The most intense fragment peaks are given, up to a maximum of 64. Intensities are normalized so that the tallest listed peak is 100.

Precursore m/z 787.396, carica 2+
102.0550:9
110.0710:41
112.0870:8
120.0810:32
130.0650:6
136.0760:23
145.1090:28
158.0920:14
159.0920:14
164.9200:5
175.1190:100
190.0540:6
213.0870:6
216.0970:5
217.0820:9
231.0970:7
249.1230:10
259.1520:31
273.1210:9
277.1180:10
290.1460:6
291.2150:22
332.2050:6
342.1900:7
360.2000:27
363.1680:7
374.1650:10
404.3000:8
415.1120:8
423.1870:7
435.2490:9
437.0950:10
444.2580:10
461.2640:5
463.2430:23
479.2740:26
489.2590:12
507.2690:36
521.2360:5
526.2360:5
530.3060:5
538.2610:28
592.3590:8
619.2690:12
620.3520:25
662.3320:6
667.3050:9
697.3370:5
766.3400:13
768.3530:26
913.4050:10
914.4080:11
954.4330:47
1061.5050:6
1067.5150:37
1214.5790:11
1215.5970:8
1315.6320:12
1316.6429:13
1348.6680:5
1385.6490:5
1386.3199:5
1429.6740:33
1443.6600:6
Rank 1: [iTRAQ4plex]-NTFLWTEFTDR
Chance of being right: 90%
Alternatives: nothing close
Modified residues: an iTRAQ 4-plex tag on the N-terminus
Theoretical neutral mass: 1572.7694 Da
Explained intensity: 66%
Backbone bonds with an ion: 9 of 10
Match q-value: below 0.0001
Precursor neutral mass: 1572.777 Da
Stretches of unproven order: F8-T9
Fragment matches:
175.1190 → y(1)
954.4330 → y(7)
1067.5150 → y(8)
507.2690 → b(3)
120.0810 → immonium F
259.1520 → b(1)
145.1090 → cleaved tag
538.2610 → y(4)
360.2000 → b(2)
479.2740 → a(3)
768.3530 → y(6)
620.3520 → b(4)
158.0920 → y(1)-NH3
159.0920 → immonium W
1316.6429 → y(10) isotope
1315.6320 → y(10)
489.2590 → b(3)-H2O
1214.5790 → y(9)
374.1650 → y(3)-NH3
277.1180 → int(EF)
249.1230 → int(TF)
667.3050 → y(5)
217.0820 → int(TD)
102.0550 → immonium E
273.1210 → y(2)-NH3
112.0870 → immonium R-NH3
592.3590 → a(4)
231.0970 → int(TE)
342.1900 → b(2)-H2O
332.2050 → a(2)
213.0870 → int(TE-H2O)
290.1460 → y(2)
521.2360 → y(4)-NH3

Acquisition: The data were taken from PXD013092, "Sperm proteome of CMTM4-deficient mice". Organism of origin: Mus musculus. The peptides come from proteins digested with trypsin. Data acquired on Q Exactive.